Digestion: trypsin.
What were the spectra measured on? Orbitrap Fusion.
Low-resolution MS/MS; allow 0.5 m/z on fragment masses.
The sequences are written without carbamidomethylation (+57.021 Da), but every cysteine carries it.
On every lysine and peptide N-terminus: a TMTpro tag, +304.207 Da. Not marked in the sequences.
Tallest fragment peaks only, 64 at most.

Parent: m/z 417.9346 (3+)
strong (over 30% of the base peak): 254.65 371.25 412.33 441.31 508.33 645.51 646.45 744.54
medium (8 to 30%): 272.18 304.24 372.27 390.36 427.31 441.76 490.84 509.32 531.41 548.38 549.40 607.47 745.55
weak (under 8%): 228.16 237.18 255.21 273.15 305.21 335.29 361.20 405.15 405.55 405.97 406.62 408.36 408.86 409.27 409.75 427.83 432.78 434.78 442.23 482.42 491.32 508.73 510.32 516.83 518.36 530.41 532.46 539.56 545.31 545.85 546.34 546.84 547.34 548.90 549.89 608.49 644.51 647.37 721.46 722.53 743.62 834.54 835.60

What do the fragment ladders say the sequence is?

The precursor's neutral mass is 1250.782 Da, given m/z 417.9346 and charge 3+.

y ladder (C-terminus first), start = water + proton (19.018):
y2 272.18: +253.16 = tentatively P + R, order unknown
y3 371.25: +99.07 = V
y4 508.33: +137.08 = H
y5 607.47: +99.14 = V
y6 721.46: +113.99 = N
y7 834.54: +113.08 = L/I
Gap between the last y ion and the whole peptide (MH+): 417.25 = L/I with the terminal +304.21

b ions: N-terminus first, starting mass one proton (1.007):
b2 531.41: +530.40 = tentatively E + P, or L/I + L/I, after taking off the terminal +304.21, order unknown
b3 645.51: +114.10 = N
b4 744.54: +99.03 = V

Result: LLNVHV(253.16 Da), incomplete where a mass is shown. Each L may be isoleucine.

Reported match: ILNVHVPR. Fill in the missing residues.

253.16 Da is PR, whose residues add up to 253.154.
Its calculated mass is 1250.778 Da, and the precursor gives 1250.782.

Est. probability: 99%
Ion assignments: y4^2 (254.65); y2 (272.18); y5^2 (304.24); y6^2 (361.20); y3 (371.25); y3 13C (372.27); a1 (390.36); prec-18^3 (412.33); b5^2 (441.31); b6^2 (490.84); y4 (508.33); b2 (531.41); b2 13C (532.46); y5 (607.47); y5 13C (608.49); b3 (645.51); b3 13C (646.45); y6 (721.46); y6 13C (722.53); b4 (744.54); b4 13C (745.55); y7 (834.54); y7 13C (835.60)